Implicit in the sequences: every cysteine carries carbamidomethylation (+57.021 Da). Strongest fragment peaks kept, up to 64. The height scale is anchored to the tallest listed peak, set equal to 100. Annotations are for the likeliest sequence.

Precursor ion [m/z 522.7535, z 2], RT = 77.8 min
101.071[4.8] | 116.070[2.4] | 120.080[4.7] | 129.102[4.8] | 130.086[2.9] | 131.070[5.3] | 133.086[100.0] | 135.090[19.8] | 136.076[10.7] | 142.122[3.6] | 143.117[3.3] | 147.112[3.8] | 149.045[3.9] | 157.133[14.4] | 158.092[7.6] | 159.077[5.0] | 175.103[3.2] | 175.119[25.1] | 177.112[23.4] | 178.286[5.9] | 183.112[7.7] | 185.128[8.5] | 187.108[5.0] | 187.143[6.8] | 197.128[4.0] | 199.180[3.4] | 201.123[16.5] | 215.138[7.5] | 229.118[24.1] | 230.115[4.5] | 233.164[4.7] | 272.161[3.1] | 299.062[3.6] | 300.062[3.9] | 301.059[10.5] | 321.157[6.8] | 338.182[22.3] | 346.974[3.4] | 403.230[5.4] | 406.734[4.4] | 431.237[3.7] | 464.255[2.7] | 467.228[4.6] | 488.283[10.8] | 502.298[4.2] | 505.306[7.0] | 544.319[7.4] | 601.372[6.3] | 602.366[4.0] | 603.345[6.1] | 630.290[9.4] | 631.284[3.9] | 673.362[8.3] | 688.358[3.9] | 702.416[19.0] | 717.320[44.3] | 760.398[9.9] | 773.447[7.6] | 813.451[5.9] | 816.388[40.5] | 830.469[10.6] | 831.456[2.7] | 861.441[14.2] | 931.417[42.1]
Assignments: 175.119 = y1+ +R; 338.182 = y2+ +Y; 467.228 = y3+ +E; 630.290 = y4+ +Y; 717.320 = y5+ +S; 816.388 = y6+ +V; 931.417 = y7+ +D; 229.118 = b2+ +ID; 158.092 = y1-NH3+; 321.157 = y2-NH3+; 201.123 = a2+; 136.076 = Imm-Y
Candidate peptides: {"IDVSYEYR": "secure, 99%"}
Elemental formula: C47H69N11O16
Intensity explained: 37%
Bonds covered: 7 of 7
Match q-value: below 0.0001
Organism: Homo sapiens

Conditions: The sample under study is from Homo sapiens. Sample conditions: strain: OSU-CLL; material: cells; treatment: alkyne-tagged analog 19; time: 2 h; extract: click-chemistry biotin azide streptavidin pull-down, tryptic digest. The protease here was trypsin. Tandem mass spectra were obtained on Orbitrap Fusion Lumos by means of HCD fragmentation.